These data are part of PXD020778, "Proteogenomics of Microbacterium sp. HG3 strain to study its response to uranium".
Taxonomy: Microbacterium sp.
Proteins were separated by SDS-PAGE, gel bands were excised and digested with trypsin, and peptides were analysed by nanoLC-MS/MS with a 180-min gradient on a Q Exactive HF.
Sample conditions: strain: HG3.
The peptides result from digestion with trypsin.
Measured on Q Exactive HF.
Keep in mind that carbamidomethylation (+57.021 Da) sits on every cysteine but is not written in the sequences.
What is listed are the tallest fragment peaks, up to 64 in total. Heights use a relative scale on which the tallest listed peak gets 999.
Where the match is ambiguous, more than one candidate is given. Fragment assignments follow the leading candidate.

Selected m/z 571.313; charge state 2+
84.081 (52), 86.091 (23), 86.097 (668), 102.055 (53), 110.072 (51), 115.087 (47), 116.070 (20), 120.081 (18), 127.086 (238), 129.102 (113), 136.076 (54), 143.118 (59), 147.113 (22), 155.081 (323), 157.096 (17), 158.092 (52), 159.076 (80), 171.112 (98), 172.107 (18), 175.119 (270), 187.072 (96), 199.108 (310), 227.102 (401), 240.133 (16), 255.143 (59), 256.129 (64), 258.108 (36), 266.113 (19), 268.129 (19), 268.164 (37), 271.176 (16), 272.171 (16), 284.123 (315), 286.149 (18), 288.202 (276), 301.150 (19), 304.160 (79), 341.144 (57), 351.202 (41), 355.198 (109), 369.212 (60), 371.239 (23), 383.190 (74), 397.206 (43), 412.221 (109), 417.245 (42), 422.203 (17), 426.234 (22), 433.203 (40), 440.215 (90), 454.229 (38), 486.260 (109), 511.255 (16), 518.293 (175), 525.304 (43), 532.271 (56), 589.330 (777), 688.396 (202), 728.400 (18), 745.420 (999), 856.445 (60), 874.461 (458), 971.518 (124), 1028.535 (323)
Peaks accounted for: y1 +R at 175.12 | y2 +L at 288.20 | y3 +E at 417.25 | y4 +T at 518.29 | y5 +A at 589.33 | y6 +V at 688.40 | y7 +G at 745.42 | y8 +E at 874.46 | y9 +P at 971.52 | y9++ at 486.26 | y10 +G at 1028.54 | b2 +IG at 171.11 | b3 +P at 268.16 | b4 +E at 397.21 | b5 +G at 454.23 | y1-NH3 at 158.09 | y2-NH3 at 271.18 | y7-NH3 at 728.40 | y8-H2O at 856.45 | a2 at 143.12 | a4 at 369.21 | a5 at 426.23 | GP-CO internal at 127.09 | GV-CO internal at 129.10 | GP internal at 155.08 | GV internal at 157.10 | EG-CO internal at 159.08 | EG internal at 187.07 | PE-CO internal at 199.11 | PE internal at 227.10 | GPE-H2O internal at 266.11 | GPE internal at 284.12 | GPEG internal at 341.14 | PEGV internal at 383.19 | Imm-L/I at 86.10 | Imm-E at 102.06
Top candidate: IGPEGVATELR
Certainty: high, 99%
Molecular formula: C49H84N14O17
Monoisotopic mass: 1140.6139 Da
Cleavages seen: 10 of 10
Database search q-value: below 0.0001
Neutral mass: 1140.611 Da